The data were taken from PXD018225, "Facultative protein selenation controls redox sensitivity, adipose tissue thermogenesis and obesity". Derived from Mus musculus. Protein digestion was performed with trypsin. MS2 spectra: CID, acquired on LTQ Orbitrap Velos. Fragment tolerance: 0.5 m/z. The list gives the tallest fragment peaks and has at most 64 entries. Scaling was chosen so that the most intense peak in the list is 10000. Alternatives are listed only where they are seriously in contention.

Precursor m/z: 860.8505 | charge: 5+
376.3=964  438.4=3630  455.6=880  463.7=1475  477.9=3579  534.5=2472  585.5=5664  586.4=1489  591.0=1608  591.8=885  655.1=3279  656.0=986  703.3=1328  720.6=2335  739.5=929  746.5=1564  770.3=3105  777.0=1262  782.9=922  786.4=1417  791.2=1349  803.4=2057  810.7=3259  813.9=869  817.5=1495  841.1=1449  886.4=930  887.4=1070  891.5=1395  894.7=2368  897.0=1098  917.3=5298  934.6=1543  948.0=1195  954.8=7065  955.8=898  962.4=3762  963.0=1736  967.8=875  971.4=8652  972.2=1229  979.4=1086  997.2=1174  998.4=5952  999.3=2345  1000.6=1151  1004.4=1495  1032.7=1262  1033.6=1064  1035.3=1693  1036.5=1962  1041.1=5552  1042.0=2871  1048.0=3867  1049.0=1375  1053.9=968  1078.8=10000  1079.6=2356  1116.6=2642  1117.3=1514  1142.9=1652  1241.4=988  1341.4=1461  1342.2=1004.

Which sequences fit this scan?
[+229.1629]-DVMQNHLLQMLC[+125.0477]LVAMEK[+229.1629]PATTGSDDVRDEK[+229.1629]
Posterior probability: 99%
Lower-ranked matches: none

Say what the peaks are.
{"y1": 376.3, "y5++": 438.4, "b6++": 477.9, "b7++": 534.5, "b8++": 591.0, "b9++": 655.1, "b4": 703.3, "b10++": 720.6, "y16+++": 746.5, "y17+++": 770.3, "b11++": 777.0, "y18+++": 803.4, "y13++": 810.7, "b5": 817.5, "y19+++": 841.1, "b18+++": 894.7, "y21+++": 954.8, "b14++": 997.2, "y22+++": 998.4, "b15++": 1032.7, "y23+++": 1041.1, "y15++": 1053.9, "y24+++": 1078.8, "y25+++": 1116.6, "b18++": 1341.4}

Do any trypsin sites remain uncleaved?
The chain stayed uncut after R28, which makes 1.

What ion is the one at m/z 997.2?
mz=997.2; ion=b14++; description=the first 14 residues (DVMQNHLLQMLCLV), charge 2+

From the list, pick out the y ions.
y1, y5, y13, y15, y16, y17, y18, y19, y21, y22, y23, y24 and y25.